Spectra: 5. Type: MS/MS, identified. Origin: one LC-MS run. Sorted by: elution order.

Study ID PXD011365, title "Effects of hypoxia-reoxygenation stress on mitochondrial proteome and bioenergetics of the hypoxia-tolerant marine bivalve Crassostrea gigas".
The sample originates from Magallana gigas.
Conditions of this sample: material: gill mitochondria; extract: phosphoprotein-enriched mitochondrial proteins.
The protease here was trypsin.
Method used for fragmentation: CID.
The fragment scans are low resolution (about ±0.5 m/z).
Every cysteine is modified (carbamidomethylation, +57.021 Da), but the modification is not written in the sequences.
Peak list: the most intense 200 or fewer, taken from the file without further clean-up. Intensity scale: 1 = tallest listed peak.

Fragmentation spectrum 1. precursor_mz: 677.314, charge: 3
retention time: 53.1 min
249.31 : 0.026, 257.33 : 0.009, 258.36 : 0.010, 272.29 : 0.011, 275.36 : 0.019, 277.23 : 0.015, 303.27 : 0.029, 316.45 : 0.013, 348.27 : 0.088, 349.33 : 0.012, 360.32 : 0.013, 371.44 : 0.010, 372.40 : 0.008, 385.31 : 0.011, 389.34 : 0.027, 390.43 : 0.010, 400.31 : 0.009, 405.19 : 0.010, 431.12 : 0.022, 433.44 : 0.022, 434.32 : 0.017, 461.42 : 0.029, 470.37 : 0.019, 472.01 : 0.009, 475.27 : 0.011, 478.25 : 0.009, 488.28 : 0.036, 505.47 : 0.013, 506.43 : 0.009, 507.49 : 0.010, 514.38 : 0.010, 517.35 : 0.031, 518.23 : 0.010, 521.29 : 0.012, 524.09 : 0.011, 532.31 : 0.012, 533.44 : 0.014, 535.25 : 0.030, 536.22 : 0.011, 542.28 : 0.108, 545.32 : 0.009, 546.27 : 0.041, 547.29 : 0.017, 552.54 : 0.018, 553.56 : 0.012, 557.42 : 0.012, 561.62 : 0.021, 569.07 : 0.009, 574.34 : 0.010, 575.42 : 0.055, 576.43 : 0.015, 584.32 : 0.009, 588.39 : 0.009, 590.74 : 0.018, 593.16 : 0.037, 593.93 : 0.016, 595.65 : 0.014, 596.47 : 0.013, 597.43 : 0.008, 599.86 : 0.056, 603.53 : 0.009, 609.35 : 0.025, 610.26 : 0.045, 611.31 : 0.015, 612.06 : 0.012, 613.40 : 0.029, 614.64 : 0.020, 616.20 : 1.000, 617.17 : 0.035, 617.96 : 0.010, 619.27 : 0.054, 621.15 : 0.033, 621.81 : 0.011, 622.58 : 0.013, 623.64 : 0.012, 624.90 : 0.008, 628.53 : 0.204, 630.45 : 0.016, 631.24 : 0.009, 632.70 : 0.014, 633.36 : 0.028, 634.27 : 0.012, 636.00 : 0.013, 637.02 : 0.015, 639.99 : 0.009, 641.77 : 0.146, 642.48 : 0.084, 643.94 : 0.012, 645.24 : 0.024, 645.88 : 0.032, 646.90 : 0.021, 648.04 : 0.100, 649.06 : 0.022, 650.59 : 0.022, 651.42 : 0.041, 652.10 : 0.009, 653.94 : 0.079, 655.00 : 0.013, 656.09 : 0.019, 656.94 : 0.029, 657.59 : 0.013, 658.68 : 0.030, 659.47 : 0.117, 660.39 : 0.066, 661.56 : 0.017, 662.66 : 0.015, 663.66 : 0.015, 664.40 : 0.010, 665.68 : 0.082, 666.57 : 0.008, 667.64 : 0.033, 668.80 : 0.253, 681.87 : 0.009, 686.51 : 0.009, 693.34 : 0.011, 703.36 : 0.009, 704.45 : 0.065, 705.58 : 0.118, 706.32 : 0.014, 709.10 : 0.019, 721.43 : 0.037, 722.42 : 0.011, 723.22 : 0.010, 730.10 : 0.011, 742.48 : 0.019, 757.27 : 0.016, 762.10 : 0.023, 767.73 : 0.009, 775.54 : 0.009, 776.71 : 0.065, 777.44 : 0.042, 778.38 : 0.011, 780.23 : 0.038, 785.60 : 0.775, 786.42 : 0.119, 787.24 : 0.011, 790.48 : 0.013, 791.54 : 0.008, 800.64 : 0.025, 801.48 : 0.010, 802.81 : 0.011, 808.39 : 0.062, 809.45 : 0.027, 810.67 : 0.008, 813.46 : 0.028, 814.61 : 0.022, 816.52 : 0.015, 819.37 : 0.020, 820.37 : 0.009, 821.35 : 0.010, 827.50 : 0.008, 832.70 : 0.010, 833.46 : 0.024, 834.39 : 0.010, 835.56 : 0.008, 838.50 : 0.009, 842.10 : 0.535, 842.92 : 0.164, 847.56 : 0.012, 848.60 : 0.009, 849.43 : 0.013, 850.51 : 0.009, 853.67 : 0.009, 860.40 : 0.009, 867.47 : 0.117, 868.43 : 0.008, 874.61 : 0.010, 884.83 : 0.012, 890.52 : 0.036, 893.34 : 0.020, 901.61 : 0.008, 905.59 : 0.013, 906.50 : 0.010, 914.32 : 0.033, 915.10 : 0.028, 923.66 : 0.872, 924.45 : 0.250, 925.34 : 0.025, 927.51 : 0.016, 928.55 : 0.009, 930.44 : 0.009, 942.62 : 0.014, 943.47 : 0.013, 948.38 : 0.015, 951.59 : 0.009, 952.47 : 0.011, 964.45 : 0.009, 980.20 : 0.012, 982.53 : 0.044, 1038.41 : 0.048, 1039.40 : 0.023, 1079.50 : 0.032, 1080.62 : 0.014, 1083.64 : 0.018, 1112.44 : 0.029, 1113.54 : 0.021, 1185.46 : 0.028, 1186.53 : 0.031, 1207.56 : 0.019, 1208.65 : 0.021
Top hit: ALYICDGSHAEAEEVTHK
Posterior probability: 99%
Also possible: none
Calculated mass: 2028.9211 Da; Intensity explained: 42%; Bond coverage: 8 of 17; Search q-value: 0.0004; Observed mass: 2028.920 Da
Ions assigned: 616.20 = y16 3+ | 923.66 = y16 2+ | 785.60 = y14 2+ | 842.10 = y15 2+ | 705.58 = y13 2+ | 648.04 = y12 2+ | 348.27 = b3 | 619.27 = y11 2+ | 461.42 = b4 | 613.40 = y5 | 813.46 = y7 | 609.35 = b11 2+

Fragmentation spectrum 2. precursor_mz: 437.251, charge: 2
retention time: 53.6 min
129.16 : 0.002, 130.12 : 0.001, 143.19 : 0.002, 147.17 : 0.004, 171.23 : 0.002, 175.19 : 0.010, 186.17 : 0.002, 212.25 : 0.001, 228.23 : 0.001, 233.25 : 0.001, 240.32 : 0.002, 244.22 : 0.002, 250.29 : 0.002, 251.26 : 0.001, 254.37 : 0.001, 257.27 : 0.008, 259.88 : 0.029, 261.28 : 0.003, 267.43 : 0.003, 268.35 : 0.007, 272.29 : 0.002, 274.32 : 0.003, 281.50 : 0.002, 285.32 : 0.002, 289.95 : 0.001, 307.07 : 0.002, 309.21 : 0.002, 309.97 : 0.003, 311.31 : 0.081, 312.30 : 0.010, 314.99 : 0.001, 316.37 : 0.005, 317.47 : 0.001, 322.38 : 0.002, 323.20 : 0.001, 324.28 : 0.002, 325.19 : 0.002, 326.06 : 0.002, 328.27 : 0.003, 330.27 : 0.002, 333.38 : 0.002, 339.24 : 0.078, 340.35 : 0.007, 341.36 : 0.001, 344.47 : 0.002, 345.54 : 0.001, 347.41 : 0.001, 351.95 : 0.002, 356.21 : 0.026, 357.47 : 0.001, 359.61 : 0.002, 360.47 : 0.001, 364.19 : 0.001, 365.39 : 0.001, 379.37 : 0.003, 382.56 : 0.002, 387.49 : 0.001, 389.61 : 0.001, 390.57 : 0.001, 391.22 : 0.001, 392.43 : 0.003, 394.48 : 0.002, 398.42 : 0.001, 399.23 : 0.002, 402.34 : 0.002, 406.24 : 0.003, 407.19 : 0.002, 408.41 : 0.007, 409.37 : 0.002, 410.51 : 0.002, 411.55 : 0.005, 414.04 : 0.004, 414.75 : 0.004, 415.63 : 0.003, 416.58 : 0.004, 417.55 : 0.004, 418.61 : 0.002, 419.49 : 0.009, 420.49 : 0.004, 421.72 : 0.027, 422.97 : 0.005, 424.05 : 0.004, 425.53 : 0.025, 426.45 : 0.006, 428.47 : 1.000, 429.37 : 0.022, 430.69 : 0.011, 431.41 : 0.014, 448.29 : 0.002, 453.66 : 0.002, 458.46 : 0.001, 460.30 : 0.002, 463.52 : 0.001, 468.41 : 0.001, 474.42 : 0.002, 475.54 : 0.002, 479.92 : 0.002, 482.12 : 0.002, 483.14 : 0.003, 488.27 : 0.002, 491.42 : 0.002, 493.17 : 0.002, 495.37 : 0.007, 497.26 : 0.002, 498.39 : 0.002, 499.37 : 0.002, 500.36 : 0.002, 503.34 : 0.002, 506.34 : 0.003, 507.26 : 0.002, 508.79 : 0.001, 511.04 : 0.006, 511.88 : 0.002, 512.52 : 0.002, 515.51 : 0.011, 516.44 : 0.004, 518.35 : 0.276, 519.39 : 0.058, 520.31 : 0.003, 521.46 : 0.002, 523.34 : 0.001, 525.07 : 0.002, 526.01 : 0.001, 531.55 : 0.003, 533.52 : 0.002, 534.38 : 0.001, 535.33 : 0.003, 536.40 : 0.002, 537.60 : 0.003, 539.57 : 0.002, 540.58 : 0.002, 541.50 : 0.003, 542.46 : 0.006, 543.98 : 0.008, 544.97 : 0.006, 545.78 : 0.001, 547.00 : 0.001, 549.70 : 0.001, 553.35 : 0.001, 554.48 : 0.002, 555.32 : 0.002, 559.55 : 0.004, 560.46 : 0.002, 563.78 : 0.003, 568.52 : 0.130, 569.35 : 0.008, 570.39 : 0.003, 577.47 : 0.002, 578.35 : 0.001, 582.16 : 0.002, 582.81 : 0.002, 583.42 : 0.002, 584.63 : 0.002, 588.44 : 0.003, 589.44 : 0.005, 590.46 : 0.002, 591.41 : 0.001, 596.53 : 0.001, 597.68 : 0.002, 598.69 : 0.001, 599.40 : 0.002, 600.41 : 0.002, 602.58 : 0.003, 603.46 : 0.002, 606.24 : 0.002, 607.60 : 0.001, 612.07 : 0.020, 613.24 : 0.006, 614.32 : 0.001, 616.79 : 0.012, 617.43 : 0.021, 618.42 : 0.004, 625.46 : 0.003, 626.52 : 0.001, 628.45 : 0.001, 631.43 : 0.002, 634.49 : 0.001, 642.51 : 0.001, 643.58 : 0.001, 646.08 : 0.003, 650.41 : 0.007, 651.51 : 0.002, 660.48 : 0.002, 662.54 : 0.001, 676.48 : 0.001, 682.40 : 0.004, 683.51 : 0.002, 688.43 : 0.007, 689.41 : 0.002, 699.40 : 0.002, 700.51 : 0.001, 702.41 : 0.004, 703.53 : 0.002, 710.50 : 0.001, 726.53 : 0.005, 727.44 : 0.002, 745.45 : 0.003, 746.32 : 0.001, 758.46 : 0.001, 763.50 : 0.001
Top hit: QGAVPFVR
Posterior probability: 90%
Also possible: none
Calculated mass: 872.4868 Da; Intensity explained: 64%; Bond coverage: 2 of 7; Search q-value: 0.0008; Observed mass: 872.487 Da
Ions assigned: 428.47 = p-H2O 2+ | 518.35 = y4 | 339.24 = b4-NH3 | 519.39 = y4 isotope | 259.88 = y4 2+ | 356.21 = b4 | 617.43 = y5 | 618.42 = y5 isotope

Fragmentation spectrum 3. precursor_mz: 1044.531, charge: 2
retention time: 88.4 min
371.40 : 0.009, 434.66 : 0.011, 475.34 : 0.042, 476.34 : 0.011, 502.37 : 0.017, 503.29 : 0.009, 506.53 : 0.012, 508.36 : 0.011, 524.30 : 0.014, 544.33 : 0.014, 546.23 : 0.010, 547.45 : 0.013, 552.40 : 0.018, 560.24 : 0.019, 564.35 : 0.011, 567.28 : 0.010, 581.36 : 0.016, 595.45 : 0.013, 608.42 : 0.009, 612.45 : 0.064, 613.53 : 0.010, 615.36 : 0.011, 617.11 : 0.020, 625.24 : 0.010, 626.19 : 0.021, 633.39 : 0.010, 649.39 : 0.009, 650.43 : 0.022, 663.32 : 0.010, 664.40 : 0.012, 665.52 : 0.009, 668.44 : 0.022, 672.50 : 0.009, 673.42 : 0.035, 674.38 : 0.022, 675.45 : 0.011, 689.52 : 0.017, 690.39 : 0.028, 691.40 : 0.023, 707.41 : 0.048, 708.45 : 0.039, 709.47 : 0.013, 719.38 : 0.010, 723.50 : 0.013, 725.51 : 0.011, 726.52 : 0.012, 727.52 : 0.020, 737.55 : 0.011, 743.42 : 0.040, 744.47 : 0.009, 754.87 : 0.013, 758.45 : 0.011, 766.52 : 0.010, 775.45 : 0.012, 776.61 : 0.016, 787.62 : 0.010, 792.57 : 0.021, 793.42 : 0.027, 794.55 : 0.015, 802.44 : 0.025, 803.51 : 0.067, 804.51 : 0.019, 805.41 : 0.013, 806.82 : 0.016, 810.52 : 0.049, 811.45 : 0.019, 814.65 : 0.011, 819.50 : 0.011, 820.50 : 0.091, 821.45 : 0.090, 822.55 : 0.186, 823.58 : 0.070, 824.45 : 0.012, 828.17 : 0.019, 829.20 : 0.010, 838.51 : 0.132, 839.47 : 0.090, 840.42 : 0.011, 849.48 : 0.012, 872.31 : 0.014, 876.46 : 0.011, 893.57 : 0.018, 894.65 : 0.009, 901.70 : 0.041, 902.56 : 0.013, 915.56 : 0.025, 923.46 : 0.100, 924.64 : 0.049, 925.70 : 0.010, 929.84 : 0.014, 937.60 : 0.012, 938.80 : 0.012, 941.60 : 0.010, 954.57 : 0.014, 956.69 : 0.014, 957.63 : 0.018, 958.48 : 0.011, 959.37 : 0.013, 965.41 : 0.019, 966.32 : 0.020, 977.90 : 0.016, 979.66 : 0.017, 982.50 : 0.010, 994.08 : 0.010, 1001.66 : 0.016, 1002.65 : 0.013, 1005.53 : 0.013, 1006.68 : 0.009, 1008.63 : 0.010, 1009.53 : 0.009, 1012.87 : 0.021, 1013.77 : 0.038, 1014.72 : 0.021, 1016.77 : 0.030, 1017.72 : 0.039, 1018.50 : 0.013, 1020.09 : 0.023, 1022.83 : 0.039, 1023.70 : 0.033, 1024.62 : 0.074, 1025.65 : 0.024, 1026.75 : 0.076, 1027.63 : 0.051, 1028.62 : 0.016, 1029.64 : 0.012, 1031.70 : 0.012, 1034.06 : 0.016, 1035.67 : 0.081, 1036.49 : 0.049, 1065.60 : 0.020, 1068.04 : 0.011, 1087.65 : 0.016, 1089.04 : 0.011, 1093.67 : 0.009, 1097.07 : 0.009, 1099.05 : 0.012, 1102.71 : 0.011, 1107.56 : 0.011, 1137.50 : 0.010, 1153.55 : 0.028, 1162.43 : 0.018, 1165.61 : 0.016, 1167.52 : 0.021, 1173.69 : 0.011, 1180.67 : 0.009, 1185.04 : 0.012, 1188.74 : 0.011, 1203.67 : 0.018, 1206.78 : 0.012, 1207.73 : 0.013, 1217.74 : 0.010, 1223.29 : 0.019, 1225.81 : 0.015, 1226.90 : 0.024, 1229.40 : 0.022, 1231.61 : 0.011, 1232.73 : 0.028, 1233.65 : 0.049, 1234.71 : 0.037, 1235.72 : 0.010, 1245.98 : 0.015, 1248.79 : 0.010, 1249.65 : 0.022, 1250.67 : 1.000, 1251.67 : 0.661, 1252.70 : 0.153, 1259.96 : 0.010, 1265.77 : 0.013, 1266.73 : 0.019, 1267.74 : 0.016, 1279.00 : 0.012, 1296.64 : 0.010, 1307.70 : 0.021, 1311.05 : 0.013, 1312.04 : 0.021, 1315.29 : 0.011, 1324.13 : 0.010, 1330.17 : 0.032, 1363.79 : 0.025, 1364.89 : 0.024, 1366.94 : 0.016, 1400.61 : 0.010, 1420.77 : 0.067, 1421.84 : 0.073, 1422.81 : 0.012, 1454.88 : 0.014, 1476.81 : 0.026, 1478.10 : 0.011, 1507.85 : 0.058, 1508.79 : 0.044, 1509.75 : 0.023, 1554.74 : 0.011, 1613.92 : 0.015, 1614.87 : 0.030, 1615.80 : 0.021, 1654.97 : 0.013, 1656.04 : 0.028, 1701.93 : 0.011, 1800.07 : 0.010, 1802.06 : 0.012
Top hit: TGQFFSGIPETTPIHSVNR
Posterior probability: 99%
Also possible: none
Calculated mass: 2087.0436 Da; Intensity explained: 51%; Bond coverage: 9 of 18; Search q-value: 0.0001; Observed mass: 2087.047 Da
Ions assigned: 1250.67 = y11 | 1251.67 = y11 isotope | 822.55 = y7 | 838.51 = b8 | 923.46 = y8 | 820.50 = b8-H2O | 839.47 = b8 isotope | 1035.67 = p-H2O 2+ | 1024.62 = y9 | 1421.84 = y13 isotope | 823.58 = y7 isotope | 1420.77 = y13 | 612.45 = y5 | 1507.85 = y14 | 1233.65 = y11-NH3 | 810.52 = a8 | 924.64 = y8 isotope | 1508.79 = y14 isotope | 475.34 = y4 | 901.70 = y16 2+ | 1234.71 = y11-NH3 isotope | 1232.73 = y11-H2O | 1476.81 = b14 | 1025.65 = y9 isotope | 668.44 = b6 | 650.43 = b6-H2O | 1249.65 = b12-NH3 | 476.34 = y4 isotope | 613.53 = y5 isotope

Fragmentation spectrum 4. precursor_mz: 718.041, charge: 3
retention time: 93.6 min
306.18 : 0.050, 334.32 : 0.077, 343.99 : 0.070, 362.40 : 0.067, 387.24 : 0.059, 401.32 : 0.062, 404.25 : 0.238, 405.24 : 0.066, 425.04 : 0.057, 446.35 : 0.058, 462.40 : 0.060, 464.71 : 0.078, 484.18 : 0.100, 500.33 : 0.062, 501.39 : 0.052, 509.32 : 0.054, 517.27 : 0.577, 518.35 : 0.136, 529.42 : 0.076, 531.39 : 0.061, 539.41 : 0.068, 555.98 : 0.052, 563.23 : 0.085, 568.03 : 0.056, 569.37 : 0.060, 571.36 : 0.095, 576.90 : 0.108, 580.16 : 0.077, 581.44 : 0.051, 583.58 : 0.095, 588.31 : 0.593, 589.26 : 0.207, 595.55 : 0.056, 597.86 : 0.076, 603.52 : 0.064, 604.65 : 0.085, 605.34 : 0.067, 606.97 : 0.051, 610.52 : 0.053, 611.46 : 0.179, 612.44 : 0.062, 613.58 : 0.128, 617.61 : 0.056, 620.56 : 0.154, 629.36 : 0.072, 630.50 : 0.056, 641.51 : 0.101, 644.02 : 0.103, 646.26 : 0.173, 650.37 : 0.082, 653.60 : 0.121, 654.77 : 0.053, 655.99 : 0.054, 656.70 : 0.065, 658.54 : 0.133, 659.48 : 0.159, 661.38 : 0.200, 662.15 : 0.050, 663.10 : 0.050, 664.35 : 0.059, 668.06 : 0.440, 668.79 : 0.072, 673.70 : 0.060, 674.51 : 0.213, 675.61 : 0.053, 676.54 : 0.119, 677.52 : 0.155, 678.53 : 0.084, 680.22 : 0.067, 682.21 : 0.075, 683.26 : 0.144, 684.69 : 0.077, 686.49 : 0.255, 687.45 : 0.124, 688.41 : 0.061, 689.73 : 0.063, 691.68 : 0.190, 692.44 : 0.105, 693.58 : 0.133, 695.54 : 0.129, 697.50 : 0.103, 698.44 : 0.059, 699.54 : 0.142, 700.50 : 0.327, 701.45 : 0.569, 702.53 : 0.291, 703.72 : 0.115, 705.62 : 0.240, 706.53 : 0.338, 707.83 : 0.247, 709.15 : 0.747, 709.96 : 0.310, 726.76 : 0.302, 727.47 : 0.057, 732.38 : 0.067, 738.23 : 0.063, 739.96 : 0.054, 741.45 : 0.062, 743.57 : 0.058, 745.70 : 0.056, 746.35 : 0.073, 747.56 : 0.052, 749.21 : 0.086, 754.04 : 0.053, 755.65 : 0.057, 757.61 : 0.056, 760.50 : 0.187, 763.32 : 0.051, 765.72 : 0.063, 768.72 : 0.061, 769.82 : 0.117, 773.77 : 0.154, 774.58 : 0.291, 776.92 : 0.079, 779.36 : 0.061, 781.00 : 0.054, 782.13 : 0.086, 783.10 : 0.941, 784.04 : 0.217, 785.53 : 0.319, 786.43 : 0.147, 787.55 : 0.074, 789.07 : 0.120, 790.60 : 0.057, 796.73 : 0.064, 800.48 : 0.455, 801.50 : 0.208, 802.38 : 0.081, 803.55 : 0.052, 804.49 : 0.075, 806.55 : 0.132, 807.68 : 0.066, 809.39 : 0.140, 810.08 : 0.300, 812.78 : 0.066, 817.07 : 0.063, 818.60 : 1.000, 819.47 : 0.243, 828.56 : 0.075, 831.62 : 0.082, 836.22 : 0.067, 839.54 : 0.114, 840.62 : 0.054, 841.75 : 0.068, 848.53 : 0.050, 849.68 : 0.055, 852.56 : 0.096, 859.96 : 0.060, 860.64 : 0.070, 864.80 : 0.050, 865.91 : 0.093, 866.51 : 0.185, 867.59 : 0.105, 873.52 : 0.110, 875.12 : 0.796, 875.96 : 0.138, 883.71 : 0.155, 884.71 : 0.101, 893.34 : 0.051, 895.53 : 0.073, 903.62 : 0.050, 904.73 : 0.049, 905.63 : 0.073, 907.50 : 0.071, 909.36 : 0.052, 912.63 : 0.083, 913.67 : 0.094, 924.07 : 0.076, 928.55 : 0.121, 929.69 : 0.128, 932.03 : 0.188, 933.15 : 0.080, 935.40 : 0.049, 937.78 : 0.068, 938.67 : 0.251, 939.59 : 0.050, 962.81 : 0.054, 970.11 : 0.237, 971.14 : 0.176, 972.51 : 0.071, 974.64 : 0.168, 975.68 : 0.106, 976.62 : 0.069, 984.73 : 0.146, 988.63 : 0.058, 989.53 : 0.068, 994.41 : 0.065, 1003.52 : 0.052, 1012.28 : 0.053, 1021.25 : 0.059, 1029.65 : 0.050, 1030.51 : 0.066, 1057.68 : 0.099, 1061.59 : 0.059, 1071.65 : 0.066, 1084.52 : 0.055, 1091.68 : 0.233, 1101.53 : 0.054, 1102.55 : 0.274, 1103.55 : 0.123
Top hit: HTLADAEQTQGSLVLAINDR
Posterior probability: 99%
Also possible: none
Calculated mass: 2151.0920 Da; Intensity explained: 30%; Bond coverage: 11 of 19; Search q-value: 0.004; Observed mass: 2151.101 Da
Ions assigned: 818.60 = b16 2+ | 783.10 = b15 2+ | 875.12 = b17 2+ | 588.31 = y5 | 517.27 = y4 | 701.45 = y6 | 800.48 = y7 | 668.06 = b13-H2O 2+ | 726.76 = b14 2+ | 702.53 = y6 isotope | 707.83 = y13 2+ | 404.25 = y3 | 801.50 = y7 isotope | 589.26 = y5 isotope | 932.03 = b18 2+ | 620.56 = b12 2+ | 518.35 = y4 isotope | 576.90 = b11 2+ | 644.02 = y12 2+ | 1057.68 = y10 | 913.67 = y8

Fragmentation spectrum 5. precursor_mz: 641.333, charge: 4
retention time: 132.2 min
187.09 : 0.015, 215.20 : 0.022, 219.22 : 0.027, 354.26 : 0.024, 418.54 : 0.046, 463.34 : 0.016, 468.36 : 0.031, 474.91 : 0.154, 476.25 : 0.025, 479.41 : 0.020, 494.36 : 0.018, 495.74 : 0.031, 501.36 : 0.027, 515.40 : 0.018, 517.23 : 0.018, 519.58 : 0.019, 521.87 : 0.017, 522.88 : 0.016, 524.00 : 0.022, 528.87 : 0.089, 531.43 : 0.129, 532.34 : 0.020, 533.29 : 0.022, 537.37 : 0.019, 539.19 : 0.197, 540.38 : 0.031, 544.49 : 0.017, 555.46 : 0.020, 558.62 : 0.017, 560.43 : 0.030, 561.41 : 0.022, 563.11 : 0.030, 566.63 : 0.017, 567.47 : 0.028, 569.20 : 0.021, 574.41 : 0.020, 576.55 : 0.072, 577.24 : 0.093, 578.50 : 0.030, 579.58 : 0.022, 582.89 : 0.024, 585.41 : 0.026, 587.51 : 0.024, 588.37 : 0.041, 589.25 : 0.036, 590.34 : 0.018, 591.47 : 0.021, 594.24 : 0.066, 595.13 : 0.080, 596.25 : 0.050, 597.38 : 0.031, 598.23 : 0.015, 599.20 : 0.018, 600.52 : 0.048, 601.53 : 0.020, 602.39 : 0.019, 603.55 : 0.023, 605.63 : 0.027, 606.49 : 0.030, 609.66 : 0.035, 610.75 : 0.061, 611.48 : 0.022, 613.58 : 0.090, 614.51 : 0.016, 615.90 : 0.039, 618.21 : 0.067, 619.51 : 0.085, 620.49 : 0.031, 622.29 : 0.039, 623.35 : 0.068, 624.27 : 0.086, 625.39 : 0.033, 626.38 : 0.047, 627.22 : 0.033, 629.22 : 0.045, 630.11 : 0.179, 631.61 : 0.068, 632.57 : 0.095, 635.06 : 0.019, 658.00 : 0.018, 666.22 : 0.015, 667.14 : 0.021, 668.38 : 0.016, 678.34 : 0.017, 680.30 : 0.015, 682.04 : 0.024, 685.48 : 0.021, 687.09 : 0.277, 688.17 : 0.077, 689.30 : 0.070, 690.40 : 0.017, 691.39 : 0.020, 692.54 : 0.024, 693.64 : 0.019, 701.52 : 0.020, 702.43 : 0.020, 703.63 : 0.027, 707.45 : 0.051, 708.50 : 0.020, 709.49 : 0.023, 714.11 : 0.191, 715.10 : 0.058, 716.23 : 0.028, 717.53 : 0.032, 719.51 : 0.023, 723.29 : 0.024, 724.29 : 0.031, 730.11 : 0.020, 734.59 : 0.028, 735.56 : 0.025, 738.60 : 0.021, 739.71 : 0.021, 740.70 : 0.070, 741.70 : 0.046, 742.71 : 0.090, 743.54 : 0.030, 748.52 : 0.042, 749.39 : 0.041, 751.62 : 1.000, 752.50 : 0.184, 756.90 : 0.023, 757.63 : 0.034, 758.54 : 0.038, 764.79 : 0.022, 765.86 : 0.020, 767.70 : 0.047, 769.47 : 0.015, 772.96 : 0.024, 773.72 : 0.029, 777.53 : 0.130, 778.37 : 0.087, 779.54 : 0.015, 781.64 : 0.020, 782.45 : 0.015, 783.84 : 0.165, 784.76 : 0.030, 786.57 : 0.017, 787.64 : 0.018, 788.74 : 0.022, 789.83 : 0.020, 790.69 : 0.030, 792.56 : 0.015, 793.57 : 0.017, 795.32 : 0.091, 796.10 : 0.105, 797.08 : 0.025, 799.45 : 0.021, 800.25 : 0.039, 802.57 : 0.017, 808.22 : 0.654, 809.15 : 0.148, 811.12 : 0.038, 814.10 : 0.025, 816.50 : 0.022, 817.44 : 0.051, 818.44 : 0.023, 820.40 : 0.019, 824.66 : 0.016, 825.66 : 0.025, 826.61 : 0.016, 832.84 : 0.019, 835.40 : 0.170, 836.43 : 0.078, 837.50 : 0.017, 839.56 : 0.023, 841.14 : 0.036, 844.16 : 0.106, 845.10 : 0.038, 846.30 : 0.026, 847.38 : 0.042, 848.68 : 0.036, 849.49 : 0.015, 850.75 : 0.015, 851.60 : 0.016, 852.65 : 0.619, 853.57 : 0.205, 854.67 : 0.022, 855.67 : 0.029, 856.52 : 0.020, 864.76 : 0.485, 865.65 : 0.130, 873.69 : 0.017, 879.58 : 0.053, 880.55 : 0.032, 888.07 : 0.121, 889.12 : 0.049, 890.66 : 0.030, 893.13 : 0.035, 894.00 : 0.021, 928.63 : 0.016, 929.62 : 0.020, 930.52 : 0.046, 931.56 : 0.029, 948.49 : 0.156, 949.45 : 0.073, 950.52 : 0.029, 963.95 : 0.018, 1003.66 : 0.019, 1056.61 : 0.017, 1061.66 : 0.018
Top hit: TIEYEAQLIENAMPELQSNIKK
Posterior probability: 99%
Also possible: none
Calculated mass: 2561.3047 Da; Intensity explained: 33%; Bond coverage: 8 of 21; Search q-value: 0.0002; Observed mass: 2561.303 Da
Ions assigned: 751.62 = y13 2+ | 808.22 = y14 2+ | 864.76 = y15 2+ | 687.09 = y12 2+ | 539.19 = y14 3+ | 630.11 = y11 2+ | 835.40 = b7 | 948.49 = b8 | 474.91 = b8 2+ | 531.43 = b9 2+ | 528.87 = y9 2+ | 619.51 = y16 3+ | 836.43 = b7 isotope | 949.45 = b8 isotope | 215.20 = b2